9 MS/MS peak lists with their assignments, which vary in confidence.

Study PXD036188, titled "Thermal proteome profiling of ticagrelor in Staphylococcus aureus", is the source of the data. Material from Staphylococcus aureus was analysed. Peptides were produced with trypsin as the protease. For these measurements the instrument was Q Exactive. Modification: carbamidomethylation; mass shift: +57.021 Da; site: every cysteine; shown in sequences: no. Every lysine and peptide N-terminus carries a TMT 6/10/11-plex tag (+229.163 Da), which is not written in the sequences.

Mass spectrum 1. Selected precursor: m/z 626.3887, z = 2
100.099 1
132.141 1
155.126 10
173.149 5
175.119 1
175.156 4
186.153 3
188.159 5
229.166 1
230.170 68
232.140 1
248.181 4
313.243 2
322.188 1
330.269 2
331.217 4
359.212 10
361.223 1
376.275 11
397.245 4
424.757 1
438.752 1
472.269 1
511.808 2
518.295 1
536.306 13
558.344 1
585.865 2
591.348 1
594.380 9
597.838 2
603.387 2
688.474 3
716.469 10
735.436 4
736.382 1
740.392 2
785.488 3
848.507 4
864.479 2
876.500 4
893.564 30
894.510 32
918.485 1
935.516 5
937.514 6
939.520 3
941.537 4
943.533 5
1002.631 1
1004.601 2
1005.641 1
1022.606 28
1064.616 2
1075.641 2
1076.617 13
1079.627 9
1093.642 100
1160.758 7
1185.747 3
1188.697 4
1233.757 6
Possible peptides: not identified
Measured neutral mass: 1250.763 Da

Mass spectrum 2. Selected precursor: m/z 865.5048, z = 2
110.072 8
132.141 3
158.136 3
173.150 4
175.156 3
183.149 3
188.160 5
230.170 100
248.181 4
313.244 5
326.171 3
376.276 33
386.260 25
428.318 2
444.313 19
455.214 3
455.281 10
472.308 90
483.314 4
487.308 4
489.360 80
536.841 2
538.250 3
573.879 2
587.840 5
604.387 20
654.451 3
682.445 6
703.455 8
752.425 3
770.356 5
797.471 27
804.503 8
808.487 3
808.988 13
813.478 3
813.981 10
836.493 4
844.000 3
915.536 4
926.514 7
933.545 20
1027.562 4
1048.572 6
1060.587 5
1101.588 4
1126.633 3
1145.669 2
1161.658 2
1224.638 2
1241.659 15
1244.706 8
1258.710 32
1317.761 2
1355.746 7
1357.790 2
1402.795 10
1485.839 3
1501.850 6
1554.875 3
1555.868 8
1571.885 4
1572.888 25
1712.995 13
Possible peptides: no reliable match
Measured neutral mass: 1728.995 Da

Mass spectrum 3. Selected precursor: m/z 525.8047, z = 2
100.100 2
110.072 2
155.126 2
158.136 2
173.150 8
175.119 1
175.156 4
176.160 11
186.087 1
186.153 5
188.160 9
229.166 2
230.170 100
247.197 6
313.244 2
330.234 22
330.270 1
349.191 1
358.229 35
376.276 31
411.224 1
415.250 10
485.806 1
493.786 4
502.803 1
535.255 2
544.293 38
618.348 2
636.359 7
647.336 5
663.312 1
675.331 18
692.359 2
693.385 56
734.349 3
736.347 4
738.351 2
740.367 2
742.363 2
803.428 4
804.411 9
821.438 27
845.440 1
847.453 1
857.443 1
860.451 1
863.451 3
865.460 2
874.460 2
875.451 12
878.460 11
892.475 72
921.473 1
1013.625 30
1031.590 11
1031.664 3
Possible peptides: unassigned
Measured neutral mass: 1049.595 Da

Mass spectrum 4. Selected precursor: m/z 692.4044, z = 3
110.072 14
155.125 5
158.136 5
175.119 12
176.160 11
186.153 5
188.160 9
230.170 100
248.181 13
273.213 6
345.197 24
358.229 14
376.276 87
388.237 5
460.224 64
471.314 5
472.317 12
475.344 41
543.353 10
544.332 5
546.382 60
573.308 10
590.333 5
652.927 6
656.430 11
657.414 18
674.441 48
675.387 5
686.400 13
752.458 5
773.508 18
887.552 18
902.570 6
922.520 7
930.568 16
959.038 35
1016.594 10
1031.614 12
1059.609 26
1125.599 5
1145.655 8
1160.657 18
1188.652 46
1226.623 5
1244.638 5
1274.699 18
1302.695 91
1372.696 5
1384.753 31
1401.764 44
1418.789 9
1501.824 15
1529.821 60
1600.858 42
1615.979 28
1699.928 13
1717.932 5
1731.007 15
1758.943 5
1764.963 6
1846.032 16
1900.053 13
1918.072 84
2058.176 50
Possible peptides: none found
Measured neutral mass: 2074.191 Da

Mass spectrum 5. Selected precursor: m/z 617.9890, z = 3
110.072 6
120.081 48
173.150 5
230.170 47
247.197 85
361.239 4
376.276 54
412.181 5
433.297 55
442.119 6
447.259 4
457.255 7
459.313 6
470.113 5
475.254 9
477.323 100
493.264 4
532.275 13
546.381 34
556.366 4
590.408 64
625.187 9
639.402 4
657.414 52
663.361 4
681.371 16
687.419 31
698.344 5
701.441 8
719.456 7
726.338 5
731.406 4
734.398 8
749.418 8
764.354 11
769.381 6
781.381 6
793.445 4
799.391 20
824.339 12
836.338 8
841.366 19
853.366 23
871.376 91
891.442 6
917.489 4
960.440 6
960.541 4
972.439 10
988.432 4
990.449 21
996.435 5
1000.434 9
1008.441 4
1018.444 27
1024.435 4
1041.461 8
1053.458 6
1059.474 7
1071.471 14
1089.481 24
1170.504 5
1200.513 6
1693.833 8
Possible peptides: unknown
Measured neutral mass: 1850.945 Da

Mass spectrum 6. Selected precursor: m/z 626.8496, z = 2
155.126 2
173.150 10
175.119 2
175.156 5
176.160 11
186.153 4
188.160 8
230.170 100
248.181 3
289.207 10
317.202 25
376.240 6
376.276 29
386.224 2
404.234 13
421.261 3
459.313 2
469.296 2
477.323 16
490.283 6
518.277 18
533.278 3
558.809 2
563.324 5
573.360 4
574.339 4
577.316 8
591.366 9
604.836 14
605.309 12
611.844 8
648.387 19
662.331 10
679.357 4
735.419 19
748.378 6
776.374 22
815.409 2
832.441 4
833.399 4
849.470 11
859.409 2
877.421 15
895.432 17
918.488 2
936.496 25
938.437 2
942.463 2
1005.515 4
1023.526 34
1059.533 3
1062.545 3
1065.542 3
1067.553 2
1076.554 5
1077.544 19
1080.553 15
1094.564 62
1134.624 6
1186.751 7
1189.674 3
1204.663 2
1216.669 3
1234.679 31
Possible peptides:
1. SSNMIDK (less likely, 35%)
2. none of these (more likely than not, 65%)
Measured neutral mass: 1251.685 Da
Ion assignments:
| m/z | ion |
|---|---|
| 230.170 | intact tag |
| 376.276 | y1 |
| 936.496 | y6 |
| 317.202 | b1 |
| 518.277 | b3 |
| 877.421 | b6 |
| 404.234 | b2 |
| 849.470 | y5 |
| 289.207 | a1 |
| 376.240 | a2 |
| 490.283 | a3 |
| 832.441 | y5-NH3 |
| 918.488 | y6-H2O |
| 386.224 | b2-H2O |

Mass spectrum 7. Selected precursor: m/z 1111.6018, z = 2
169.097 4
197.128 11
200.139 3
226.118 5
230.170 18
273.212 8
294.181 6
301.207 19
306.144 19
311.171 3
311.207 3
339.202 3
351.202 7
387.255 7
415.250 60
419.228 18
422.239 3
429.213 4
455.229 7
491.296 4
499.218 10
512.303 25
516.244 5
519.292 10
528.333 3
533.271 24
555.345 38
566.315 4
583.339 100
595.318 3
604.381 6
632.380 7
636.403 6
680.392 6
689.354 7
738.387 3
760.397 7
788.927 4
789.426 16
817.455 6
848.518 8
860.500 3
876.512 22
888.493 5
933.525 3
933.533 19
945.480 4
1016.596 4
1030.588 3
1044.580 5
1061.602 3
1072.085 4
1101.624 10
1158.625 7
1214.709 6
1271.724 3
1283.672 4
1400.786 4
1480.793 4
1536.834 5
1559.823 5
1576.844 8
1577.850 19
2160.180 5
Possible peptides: no reliable match
Measured neutral mass: 2221.189 Da

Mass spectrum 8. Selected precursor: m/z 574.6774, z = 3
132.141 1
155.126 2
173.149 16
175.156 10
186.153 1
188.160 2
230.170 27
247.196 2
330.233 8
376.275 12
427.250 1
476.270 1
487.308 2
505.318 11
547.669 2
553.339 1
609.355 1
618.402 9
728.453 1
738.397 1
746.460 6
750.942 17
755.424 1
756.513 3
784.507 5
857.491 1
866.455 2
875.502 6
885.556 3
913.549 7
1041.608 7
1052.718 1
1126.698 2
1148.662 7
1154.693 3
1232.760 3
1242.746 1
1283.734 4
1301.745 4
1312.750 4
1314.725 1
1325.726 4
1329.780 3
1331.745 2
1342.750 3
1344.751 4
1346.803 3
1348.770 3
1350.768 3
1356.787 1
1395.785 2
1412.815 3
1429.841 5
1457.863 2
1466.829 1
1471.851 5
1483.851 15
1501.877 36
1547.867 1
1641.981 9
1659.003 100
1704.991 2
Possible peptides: none found
Measured neutral mass: 1721.010 Da

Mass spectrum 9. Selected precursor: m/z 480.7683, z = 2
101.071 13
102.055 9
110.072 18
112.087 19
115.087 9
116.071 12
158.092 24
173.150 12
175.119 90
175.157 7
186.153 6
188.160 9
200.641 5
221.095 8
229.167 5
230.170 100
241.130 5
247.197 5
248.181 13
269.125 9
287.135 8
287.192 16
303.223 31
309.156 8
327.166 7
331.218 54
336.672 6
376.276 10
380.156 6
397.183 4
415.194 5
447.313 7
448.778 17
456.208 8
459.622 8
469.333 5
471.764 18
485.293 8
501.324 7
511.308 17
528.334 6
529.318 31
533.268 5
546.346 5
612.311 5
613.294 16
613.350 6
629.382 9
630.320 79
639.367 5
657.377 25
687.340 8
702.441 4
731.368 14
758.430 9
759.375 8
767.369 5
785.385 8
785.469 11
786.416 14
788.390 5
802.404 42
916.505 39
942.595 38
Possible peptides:
1. IGEGAER (about even, 40%)
2. none of these (about even, 60%)
Measured neutral mass: 959.522 Da
Ion assignments:
| m/z | ion |
|---|---|
| 230.170 | intact tag |
| 175.119 | y1 |
| 529.318 | b3 |
| 657.377 | b5 |
| 158.092 | y1-NH3 |
| 112.087 | imm(R-NH3) |
| 471.764 | parent-H2O^2 |
| 511.308 | b3-H2O |
| 786.416 | b6 |
| 629.382 | a5 |
| 102.055 | imm(E) |
| 758.430 | a6 |
| 287.135 | y2-NH3 |
| 501.324 | a3 |
| 415.194 | y4-NH3 |
| 639.367 | b5-H2O |